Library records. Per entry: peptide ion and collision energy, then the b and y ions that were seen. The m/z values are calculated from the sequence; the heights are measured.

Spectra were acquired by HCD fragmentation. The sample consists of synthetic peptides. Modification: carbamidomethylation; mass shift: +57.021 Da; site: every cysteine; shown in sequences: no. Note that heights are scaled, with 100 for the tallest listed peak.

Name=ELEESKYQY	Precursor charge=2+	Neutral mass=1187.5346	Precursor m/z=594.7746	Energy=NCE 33
mass/charge	RelativeIntensity	assignment
182.081	100	y1
243.134	60	b2
310.140	19	y2
372.177	10	b3
473.203	20	y3
501.219	3	b4
588.251	3	b5
688.330	74	y5
716.346	2	b6
817.373	57	y6
879.409	12	b7
946.415	53	y7
1007.468	5	b8
END

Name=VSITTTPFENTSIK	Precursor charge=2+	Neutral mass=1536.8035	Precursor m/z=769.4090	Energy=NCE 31
mass/charge	RelativeIntensity	assignment
147.113	5	y1
187.108	15	b2
260.197	2	y2
300.192	1	b3
347.229	3	y3
401.239	6	b4
448.277	6	y4
468.245	16	y8 2+
518.769	4	y9 2+
562.320	11	y5
691.362	7	y6
838.430	6	y7
935.483	100	y8
1036.531	30	y9
1137.579	30	y10
1238.626	42	y11
1351.710	4	y12
1438.742	3	y13
END

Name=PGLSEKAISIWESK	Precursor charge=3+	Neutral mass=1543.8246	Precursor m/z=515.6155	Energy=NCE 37
mass/charge	RelativeIntensity	assignment
147.113	28	y1
155.081	63	b2
234.145	100	y2
268.166	26	b3
306.671	3	b6 2+
331.679	1	y5 2+
342.190	21	b7 2+
355.198	15	b4
363.187	29	y3
398.732	2	b8 2+
442.248	2	b9 2+
484.240	20	b5
531.303	4	y9 2+
549.267	76	y4
591.830	1	b11 2+
612.335	22	b6
639.340	5	y11 2+
656.351	2	b12 2+
662.351	22	y5
683.372	22	b7
695.882	2	y12 2+
724.393	15	y13 2+
749.383	78	y6
796.456	5	b8
862.467	26	y7
883.488	8	b9
933.504	28	y8
996.572	5	b10
1061.599	8	y9
1190.642	2	y10
1277.674	2	y11
END

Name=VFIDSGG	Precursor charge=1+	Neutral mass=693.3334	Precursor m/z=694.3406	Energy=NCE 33
mass/charge	RelativeIntensity	assignment
133.061	4	y2
220.093	18	y3
247.144	100	b2
335.120	5	y4
360.228	5	b3
448.204	6	y5
475.255	9	b4
END

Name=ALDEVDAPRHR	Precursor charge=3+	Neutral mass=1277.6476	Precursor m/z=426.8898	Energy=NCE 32
mass/charge	RelativeIntensity	assignment
175.119	24	y1
185.128	12	b2
283.169	5	y4 2+
300.155	2	b3
312.178	6	y2
318.688	74	y5 2+
376.202	6	y6 2+
425.736	17	y7 2+
490.257	35	y8 2+
547.771	100	y9 2+
565.332	3	y4
604.313	9	y10 2+
636.369	2	y5
751.396	2	y6
END

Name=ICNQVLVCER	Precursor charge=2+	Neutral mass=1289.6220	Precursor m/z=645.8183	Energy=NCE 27
mass/charge	RelativeIntensity	assignment
175.119	7	y1
274.122	62	b2
304.162	7	y2
388.165	9	b3
464.192	49	y3
509.261	3	y8 2+
516.224	21	b4
563.261	48	y4
589.276	29	y9 2+
615.292	21	b5
676.345	100	y5
728.376	5	b6
775.413	53	y6
827.444	3	b7
903.472	26	y7
1017.515	89	y8
1177.545	10	y9
END

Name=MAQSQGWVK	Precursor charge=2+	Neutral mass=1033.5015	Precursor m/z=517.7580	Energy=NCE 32
mass/charge	RelativeIntensity	assignment
147.113	55	y1
203.085	50	b2
246.181	21	y2
331.143	12	b3
416.719	11	y7 2+
489.282	37	y4
617.341	14	y5
704.373	100	y6
832.431	72	y7
903.468	71	y8
END

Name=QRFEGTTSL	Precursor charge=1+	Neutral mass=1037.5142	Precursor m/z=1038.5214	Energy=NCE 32
mass/charge	RelativeIntensity	assignment
285.167	40	b2
432.235	10	b3
561.278	100	b4
618.299	14	b5
754.362	11	y7
820.395	11	b7
907.427	58	b8
910.463	11	y8
END

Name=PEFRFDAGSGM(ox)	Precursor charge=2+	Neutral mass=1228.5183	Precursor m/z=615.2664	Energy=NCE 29
mass/charge	RelativeIntensity	assignment
166.053	100	y1
223.075	83	y2
227.103	30	b2
310.107	25	y3
367.128	19	y4
432.206	4	b7 2+
438.165	17	y5
460.717	4	b8 2+
504.233	8	b9 2+
530.272	16	b4
532.743	11	b10 2+
677.341	8	b5
792.367	51	b6
856.362	5	y8
863.405	39	b7
920.426	46	b8
1003.430	32	y9
1007.458	47	b9
1064.480	67	b10
1132.473	19	y10
END

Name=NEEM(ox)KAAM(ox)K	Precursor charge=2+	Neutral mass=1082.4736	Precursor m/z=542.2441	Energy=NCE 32
mass/charge	RelativeIntensity	assignment
147.113	100	y1
244.093	95	b2
294.148	38	y2
356.180	8	y6 2+
365.185	32	y3
373.135	29	b3
420.701	23	y7 2+
436.222	58	y4
485.223	33	y8 2+
520.171	11	b4
564.317	34	y5
711.353	37	y6
719.303	14	b6
790.340	15	b7
840.395	59	y7
END

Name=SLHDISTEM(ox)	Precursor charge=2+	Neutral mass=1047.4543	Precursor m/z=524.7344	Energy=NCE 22
mass/charge	RelativeIntensity	assignment
166.053	100	y1
201.123	20	b2
295.096	14	y2
338.182	4	b3
396.144	9	y3
442.211	3	b8 2+
453.209	11	b4
483.176	7	y4
566.293	37	b5
653.325	14	b6
754.373	11	b7
883.416	63	b8
END

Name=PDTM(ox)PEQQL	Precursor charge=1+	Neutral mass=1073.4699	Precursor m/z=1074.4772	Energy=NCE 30
mass/charge	RelativeIntensity	assignment
213.087	4	b2
314.135	15	b3
388.219	9	y3
461.170	48	b4
614.314	100	y5
687.265	20	b6
815.324	14	b7
943.383	11	b8
END

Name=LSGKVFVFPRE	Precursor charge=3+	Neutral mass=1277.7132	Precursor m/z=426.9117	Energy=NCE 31
mass/charge	RelativeIntensity	assignment
201.123	11	b2
274.645	4	y4 2+
304.162	5	y2
386.240	3	b4
401.214	90	y3
485.308	6	b5
511.295	7	y8 2+
539.806	6	y9 2+
548.283	77	y4
583.322	27	y10 2+
632.377	19	b6
647.351	53	y5
731.445	9	b7
794.420	100	y6
893.488	50	y7
END

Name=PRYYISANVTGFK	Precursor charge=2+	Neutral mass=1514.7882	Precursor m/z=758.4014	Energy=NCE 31
mass/charge	RelativeIntensity	assignment
147.113	83	y1
254.161	30	b2
294.181	58	y2
351.203	100	y3
390.706	4	b6 2+
412.219	4	y8 2+
417.224	11	b3
426.224	5	b7 2+
452.250	94	y4
483.246	53	b8 2+
532.780	16	b9 2+
551.319	18	y5
580.288	13	b4
583.304	17	b10 2+
611.814	16	b11 2+
665.362	26	y6
685.349	4	b12 2+
693.372	33	b5
709.875	8	y12 2+
736.399	28	y7
780.404	14	b6
823.431	35	y8
851.441	33	b7
936.515	10	y9
965.484	86	b8
1064.552	48	b9
1099.578	6	y10
1165.600	31	b10
1222.621	75	b11
1262.642	21	y11
1369.690	33	b12
END